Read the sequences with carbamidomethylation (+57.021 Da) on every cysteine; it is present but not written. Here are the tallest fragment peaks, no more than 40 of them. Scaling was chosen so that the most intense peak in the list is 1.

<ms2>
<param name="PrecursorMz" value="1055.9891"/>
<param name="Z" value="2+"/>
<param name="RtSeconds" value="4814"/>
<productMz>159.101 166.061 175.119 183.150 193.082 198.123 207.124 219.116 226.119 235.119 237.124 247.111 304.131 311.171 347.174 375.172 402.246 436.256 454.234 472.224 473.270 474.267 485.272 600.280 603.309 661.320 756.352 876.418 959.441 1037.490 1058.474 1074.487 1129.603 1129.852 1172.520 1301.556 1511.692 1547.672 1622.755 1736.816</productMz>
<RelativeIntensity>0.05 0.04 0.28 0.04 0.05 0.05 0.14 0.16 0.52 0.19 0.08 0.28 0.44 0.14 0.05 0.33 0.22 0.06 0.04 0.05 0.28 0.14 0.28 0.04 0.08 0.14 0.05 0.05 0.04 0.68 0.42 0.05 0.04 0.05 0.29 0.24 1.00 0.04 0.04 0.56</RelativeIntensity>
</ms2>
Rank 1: M(ox)VGAPQPIENPENDEGLER
Probability correct: 0.99
Modified residues: oxidation on M1; Calculated mass: 2109.9637 Da; Precursor error: -0.0 ppm; Intensity explained: 67%; Cleavages seen: 11 of 18; Neutral mass: 2109.964 Da
Peaks accounted for: y13 (1511.692); y15 (1736.816); int PQ (226.119); b3 (304.131); y9 (1058.474); b4 (375.172); y10 (1172.520); b2 (247.111); y1 (175.119); y11 (1301.556); a2 (219.116); y4 (474.267); b4-CH4SO (311.171); y5 (603.309); int PQPI (436.256); y13++ (756.352); a4 (347.174); b5 (472.224); int PQ-CO (198.123); b6 (600.280)

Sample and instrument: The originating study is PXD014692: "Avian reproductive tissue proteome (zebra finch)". Material from Taeniopygia guttata was analysed. The sample: run type: fraction series; extract: RIPA buffer protein extract, SDS-PAGE in-gel tryptic digest. Digestion: trypsin. Measured on Q Exactive (HCD).